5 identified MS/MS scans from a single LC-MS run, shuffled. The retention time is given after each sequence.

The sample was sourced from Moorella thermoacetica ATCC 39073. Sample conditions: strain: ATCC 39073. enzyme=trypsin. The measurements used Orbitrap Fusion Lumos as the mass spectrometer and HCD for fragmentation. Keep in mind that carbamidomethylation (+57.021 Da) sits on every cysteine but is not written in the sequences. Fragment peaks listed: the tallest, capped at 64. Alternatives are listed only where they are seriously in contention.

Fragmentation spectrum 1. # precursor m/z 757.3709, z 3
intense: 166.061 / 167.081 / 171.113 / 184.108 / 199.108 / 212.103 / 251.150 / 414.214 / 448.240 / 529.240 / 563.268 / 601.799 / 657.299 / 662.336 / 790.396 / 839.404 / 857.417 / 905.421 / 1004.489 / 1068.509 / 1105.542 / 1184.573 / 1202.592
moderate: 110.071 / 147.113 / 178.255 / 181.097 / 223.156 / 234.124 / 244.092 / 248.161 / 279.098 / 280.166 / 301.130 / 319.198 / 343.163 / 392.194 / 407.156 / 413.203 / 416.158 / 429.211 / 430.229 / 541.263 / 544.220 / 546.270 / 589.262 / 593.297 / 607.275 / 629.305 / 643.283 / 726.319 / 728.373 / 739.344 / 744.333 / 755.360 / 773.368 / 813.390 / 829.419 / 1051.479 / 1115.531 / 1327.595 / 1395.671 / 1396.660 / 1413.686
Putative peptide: IHYDQVTPNPTVDQVDEATK [near certain]
Peak annotations: y_1 +K 147.113; y_2 +T 248.161; y_3 +A 319.198; y_4 +E 448.240; y_5 +D 563.268; y_6 +V 662.336; y_7 +Q 790.396; y_8 +D 905.421; y_9 +V 1004.489; y_10 +T 1105.542; y_11 +P 1202.592; y_11^2 601.799; y_13 +PN 1413.686; b_2 +IH 251.150; b_3 +Y 414.214; b_4 +D 529.240; b_5 +Q 657.299; b_7 +VT 857.417; b_7^2 429.211; b_9 +PN 1068.509; y_4-H2O 430.229; y_7-NH3 773.368; y_11-H2O 1184.573; y_13-H2O 1395.671; y_13-NH3 1396.660; b_6-NH3 739.344; b_7-H2O 839.404; b_9-NH3 1051.479; a_2 223.156; a_5 629.305; a_7 829.419; internal-TP-CO 171.113; internal-TP-H2O 181.097; internal-PN-CO 184.108; internal-TP 199.108; internal-PN 212.103; internal-DQ 244.092; internal-YD 279.098; internal-HY 301.130; internal-DQV 343.163; internal-YDQ 407.156; internal-PTVD 413.203; internal-HYD 416.158; internal-PTVDQ 541.263; H immonium 110.071
Recorded at 48.4 min

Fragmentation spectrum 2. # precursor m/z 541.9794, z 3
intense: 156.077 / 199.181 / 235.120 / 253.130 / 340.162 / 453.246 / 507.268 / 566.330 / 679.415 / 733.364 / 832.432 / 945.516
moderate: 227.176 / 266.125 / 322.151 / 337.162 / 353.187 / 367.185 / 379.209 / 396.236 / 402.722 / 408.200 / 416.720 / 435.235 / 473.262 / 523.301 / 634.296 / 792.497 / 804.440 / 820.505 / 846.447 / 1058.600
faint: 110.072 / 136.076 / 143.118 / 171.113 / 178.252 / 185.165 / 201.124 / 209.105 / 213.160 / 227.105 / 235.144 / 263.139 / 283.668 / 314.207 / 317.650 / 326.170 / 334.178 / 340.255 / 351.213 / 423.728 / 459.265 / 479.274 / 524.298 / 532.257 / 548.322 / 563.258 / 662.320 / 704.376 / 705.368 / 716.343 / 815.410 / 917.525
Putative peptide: VAAHQPEVIIIISPH [near certain]
Peak annotations: y_1 +H 156.077; y_2 +P 253.130; y_3 +S 340.162; y_4 +I 453.246; y_5 +I 566.330; y_5^2 283.668; y_6 +I 679.415; y_7 +I 792.497; b_2 +VA 171.113; b_4 +AH 379.209; b_5 +Q 507.268; b_7 +PE 733.364; b_7^2 367.185; b_8 +V 832.432; b_8^2 416.720; b_9 +I 945.516; b_9^2 473.262; b_10 +I 1058.600; y_2-H2O 235.120; y_3-H2O 322.151; y_4-H2O 435.235; y_5-H2O 548.322; b_7-NH3 716.343; b_8-NH3 815.410; a_2 143.118; a_4 351.213; a_5 479.274; a_7 705.368; a_8 804.440; a_9 917.525; internal-VI-CO 185.165; internal-II-CO 199.181; internal-IS 201.124; internal-AH 209.105; internal-VI 213.160; internal-PE 227.105; internal-II 227.176; internal-HQ 266.125; internal-IIS 314.207; internal-PEV 326.170; internal-AHQ 337.162; internal-AAHQ 408.200; H immonium 110.072
Recorded at 60.8 min

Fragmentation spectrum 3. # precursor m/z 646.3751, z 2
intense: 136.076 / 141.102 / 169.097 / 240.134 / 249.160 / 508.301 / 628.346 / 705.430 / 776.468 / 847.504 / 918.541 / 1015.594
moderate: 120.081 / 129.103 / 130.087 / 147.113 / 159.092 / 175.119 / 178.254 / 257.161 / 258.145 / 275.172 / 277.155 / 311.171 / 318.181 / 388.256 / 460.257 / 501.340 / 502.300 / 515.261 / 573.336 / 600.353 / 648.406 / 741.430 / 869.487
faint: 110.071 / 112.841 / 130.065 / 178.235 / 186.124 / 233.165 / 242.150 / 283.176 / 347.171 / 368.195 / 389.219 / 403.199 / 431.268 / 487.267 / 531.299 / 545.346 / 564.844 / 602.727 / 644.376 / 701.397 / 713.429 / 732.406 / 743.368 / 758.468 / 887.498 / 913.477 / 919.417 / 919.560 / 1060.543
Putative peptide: YLPAAAGFLLQK [near certain]
Peak annotations: y_1 +K 147.113; y_2 +Q 275.172; y_3 +L 388.256; y_4 +L 501.340; y_5 +F 648.406; y_6 +G 705.430; y_7 +A 776.468; y_8 +A 847.504; y_9 +A 918.541; y_10 +P 1015.594; y_10^2 508.301; y_11^2 +L 564.844; b_2 +YL 277.155; y_1-H2O 129.103; y_1-NH3 130.087; y_2-H2O 257.161; y_2-NH3 258.145; a_2 249.160; internal-PA-CO 141.102; internal-PA 169.097; internal-PAA 240.134; internal-LQ 242.150; internal-PAAA 311.171; internal-GFL 318.181; internal-AAGF 347.171; internal-PAAAG 368.195; internal-AGFL 389.219; internal-GFLL 431.268; internal-FLLQ 502.300; internal-PAAAGF 515.261; F immonium 120.081; Y immonium 136.076
Recorded at 86.6 min

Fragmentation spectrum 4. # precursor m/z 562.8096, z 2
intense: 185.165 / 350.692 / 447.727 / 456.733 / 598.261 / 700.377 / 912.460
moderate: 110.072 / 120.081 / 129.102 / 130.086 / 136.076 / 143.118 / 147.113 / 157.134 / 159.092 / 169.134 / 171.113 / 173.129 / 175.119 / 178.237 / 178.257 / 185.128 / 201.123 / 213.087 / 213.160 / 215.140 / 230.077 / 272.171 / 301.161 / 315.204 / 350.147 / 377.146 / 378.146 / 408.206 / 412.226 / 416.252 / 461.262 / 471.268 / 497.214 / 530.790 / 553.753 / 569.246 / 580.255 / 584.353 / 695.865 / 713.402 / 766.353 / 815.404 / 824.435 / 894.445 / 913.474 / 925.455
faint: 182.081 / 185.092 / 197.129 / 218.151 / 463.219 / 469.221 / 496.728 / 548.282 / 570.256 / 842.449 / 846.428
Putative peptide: LVPDHFTPAK [near certain]
Peak annotations: y_1 +K 147.113; y_2 +A 218.151; y_3 +P 315.204; y_4 +T 416.252; y_6 +HF 700.377; y_6^2 350.692; y_7 +D 815.404; y_7^2 408.206; y_8 +P 912.460; y_8^2 456.733; b_2 +LV 213.160; y_1-H2O 129.102; y_1-NH3 130.086; y_2-NH3 201.123; y_8-H2O 894.445; y_8-H2O^2 447.727; a_2 185.165; internal-VP-CO 169.134; internal-PD-CO 185.092; internal-VP 197.129; internal-PD 213.087; internal-PDH 350.147; internal-PDHF 497.214; internal-PDHFT 598.261; H immonium 110.072; F immonium 120.081
Recorded at 46.0 min

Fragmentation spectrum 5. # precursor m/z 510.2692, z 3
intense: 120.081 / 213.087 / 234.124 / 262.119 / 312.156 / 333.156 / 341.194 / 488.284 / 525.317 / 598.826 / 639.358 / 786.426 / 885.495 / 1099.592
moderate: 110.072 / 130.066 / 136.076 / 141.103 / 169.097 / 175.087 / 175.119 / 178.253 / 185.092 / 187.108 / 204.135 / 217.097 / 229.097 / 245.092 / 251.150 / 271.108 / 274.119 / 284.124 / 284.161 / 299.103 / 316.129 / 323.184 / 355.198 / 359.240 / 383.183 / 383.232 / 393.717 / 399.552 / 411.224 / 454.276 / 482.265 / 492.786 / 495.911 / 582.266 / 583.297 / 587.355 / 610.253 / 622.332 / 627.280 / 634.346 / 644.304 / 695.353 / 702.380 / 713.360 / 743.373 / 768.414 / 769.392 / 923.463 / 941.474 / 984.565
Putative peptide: NFAPDVVFNALHGK [near certain]
Peak annotations: y_2 +GK 204.135; y_3 +H 341.194; y_4 +L 454.276; y_5 +A 525.317; y_6 +N 639.358; y_7 +F 786.426; y_7^2 393.717; y_8 +V 885.495; y_9 +V 984.565; y_9^2 492.786; y_10 +D 1099.592; y_11^2 +P 598.826; y_11^3 399.552; y_12^2 +A 634.346; b_2 +NF 262.119; b_3 +A 333.156; b_6 +PDV 644.304; b_7 +V 743.373; y_2-NH3 187.108; y_3-H2O 323.184; y_6-NH3 622.332; b_2-NH3 245.092; b_3-NH3 316.129; b_6-NH3 627.280; a_2 234.124; internal-AP-CO 141.103; internal-AP 169.097; internal-PD-CO 185.092; internal-PD 213.087; internal-LH 251.150; internal-APD 284.124; internal-PDV 312.156; internal-PDVV 411.224; H immonium 110.072; F immonium 120.081
Recorded at 80.9 min